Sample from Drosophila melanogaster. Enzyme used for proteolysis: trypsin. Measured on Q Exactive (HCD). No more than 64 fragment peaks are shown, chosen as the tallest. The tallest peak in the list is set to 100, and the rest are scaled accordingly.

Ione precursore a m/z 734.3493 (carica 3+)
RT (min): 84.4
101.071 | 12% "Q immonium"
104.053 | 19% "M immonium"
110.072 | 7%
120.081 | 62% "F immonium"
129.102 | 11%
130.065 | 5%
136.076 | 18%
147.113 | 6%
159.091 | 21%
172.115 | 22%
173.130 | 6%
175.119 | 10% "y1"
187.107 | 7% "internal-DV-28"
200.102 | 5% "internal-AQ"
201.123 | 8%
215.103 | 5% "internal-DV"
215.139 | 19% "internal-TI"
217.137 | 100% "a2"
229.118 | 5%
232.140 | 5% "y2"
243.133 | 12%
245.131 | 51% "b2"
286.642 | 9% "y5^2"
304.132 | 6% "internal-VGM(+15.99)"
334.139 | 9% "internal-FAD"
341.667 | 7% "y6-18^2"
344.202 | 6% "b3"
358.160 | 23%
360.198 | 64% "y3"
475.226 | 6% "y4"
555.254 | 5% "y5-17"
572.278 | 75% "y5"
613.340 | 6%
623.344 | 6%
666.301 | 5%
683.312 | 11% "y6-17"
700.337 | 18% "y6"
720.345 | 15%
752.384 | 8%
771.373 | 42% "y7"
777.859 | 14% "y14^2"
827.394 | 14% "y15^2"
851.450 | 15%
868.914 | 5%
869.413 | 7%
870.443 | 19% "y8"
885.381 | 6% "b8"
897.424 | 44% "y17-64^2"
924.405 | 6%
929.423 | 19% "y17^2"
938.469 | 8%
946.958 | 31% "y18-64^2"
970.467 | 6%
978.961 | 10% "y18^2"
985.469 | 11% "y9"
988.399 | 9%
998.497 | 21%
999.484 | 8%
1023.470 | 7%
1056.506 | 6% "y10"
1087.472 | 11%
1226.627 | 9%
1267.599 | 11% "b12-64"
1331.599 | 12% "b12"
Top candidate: MLVGM(+15.99)VDTIFADVAQPDQGR + a sodium ion in place of a proton (+21.982 Da) (site open) (probable, 90%)
From protein: rRNA 2'-O-methyltransferase fibrillarin (Fib, Q9W1V3); Position in protein: 250-269; Protein's organism: Drosophila melanogaster; Observed mass: 2200.026 Da